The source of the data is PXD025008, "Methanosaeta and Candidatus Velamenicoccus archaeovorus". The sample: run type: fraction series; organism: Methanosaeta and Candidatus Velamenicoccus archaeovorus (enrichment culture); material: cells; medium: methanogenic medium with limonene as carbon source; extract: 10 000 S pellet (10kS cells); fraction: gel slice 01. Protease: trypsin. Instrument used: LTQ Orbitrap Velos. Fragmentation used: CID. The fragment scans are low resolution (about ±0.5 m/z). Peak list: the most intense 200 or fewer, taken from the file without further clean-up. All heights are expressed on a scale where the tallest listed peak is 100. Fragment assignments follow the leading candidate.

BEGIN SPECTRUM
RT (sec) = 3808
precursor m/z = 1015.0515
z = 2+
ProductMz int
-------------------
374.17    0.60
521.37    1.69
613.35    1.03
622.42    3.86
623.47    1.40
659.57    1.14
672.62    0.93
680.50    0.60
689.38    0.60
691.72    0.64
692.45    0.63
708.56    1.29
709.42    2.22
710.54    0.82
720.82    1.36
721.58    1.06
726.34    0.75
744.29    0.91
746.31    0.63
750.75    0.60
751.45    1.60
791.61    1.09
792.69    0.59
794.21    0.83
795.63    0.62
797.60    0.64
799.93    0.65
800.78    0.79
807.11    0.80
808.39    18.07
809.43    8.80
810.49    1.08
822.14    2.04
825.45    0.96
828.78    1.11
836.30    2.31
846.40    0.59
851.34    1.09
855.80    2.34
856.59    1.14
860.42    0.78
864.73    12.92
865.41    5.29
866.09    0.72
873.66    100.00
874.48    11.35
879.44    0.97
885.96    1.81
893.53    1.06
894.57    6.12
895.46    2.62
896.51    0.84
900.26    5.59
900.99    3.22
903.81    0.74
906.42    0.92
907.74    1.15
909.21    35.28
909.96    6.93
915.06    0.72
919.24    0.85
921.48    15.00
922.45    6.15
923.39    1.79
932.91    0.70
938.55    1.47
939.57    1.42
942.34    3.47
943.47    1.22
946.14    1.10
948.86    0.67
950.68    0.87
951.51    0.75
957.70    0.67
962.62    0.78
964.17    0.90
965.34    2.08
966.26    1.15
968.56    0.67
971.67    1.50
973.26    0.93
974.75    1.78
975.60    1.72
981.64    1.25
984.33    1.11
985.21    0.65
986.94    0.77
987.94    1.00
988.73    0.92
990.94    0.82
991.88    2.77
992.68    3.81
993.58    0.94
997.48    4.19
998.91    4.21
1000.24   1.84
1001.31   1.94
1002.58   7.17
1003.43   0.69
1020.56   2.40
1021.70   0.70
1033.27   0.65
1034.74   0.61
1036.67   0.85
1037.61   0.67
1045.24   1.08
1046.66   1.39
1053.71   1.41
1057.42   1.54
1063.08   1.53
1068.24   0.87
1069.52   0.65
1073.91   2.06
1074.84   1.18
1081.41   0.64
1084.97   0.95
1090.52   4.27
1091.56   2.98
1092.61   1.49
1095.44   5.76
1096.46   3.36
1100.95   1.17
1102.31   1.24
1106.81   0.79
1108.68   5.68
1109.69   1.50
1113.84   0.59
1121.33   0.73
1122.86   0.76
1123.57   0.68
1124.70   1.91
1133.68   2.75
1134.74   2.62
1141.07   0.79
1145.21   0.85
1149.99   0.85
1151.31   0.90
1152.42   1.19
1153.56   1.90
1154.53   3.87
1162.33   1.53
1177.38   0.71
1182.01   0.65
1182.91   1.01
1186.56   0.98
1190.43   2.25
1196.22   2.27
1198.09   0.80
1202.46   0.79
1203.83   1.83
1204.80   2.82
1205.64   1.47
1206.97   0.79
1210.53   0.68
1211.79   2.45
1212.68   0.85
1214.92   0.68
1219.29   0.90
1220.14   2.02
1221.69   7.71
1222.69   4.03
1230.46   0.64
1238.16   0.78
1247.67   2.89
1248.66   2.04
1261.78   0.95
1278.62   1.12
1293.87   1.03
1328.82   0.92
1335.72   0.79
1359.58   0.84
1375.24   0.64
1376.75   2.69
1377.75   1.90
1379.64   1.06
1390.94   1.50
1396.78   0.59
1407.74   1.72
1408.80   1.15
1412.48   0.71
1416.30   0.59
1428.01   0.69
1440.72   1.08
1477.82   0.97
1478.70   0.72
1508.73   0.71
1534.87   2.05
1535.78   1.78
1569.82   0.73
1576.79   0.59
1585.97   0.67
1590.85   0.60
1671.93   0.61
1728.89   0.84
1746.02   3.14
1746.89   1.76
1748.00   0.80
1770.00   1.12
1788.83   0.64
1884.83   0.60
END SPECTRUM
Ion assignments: [(622.42, "y5"), (623.47, "y5 isotope"), (808.39, "y7"), (809.43, "y7 isotope"), (864.73, "y16-H2O^2+"), (873.66, "y16^2+"), (909.21, "y17^2+"), (921.48, "y8"), (922.45, "y8 isotope"), (1002.58, "y9-H2O"), (1003.43, "y9-H2O isotope"), (1020.56, "y9"), (1021.70, "y9 isotope"), (1090.52, "b11-H2O"), (1108.68, "b11"), (1109.69, "b11 isotope"), (1133.68, "y10"), (1204.80, "b12-NH3"), (1205.64, "b12-NH3 isotope"), (1221.69, "b12"), (1222.69, "b12 isotope"), (1247.67, "y11"), (1248.66, "y11 isotope"), (1376.75, "y12"), (1377.75, "y12 isotope"), (1534.87, "y14"), (1535.78, "y14 isotope"), (1746.02, "y16"), (1746.89, "y16 isotope")]
Leading candidate: VLAPNGTENLVIGETFNIK
Confidence: confident
Not ruled out: none close
Molecular formula: C91H149N23O29
Precursor error: -0.3 ppm
Share of listed intensity explained: 52%
Bond coverage: 10 of 18
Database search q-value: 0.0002
Measured neutral mass: 2028.088 Da